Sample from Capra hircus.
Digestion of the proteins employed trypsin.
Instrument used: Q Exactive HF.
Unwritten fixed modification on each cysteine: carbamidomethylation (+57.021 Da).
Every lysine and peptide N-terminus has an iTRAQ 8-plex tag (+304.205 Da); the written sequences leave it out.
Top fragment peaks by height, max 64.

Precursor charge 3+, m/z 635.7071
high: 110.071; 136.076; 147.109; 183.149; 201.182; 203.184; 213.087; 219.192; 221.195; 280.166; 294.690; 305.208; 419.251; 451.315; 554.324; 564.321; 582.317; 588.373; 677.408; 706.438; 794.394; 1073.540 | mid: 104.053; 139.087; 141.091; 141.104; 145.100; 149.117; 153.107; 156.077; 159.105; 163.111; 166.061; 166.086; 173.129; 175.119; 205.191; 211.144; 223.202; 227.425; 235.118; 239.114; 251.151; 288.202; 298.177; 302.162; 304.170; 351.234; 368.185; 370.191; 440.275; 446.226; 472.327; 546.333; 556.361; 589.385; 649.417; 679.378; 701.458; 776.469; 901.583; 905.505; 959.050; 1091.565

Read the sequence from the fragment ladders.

The precursor ion at m/z 635.7071 carries charge 3+, so its neutral mass is 1904.099 Da.

y series, C-terminal residue first, counted from water plus a proton (19.018):
y1 451.315: +432.297 = K(+304.21)
y2 588.373: +137.058 = H
y3 701.458: +113.085 = L/I
y5 901.583: +200.125 = tentatively L/I + S, or T + V, order unknown
The gap from the last y ion to the whole peptide (MH+) is 1003.52, which corresponds to a stretch that the mass alone does not identify

b series, read from the N-terminus, starting from a proton (1.007):
b1 419.251: +418.244 = N with the terminal +304.21
b2 582.317: +163.066 = Y
b3 679.378: +97.061 = P
b4 794.394: +115.016 = D
b? 1091.565: +297.171 = a stretch that the mass alone does not identify

Across the two ladders, b 794.394 to the complement of y 901.583: 210.14 = tentatively L/I + P, order unknown
Across the two ladders, b 1091.565 to the complement of y 901.583: 87.03 = S
Across the two ladders, b 1091.565 to the complement of y 701.458: 113.09 = L/I

Combined: NYPD[210.14 Da]SLLHK. These steps give only the mass of each gap. L stands for leucine or isoleucine, which have the same mass.

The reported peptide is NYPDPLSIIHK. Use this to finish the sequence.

210.14 = PL (calculated 210.137)
The whole peptide comes to 1904.098 Da, against 1904.099 measured.

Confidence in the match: 99%
Peak assignments: Imm-H 110.071 | Imm-Y 136.076 | PL-28 internal 183.149 | PL internal 211.144 | PD internal 213.087 | IH internal 251.151 | PLS-18 internal 280.166 | y2^2+ 294.690 | PLS internal 298.177 | y3^2+ 351.234 | b1 419.251 | y1 451.315 | a2 554.324 | y7^2+ 556.361 | b2 582.317 | y2 588.373 | b3 679.378 | y3 701.458 | b4 794.394 | y5 901.583 | b7-18 1073.540 | b7 1091.565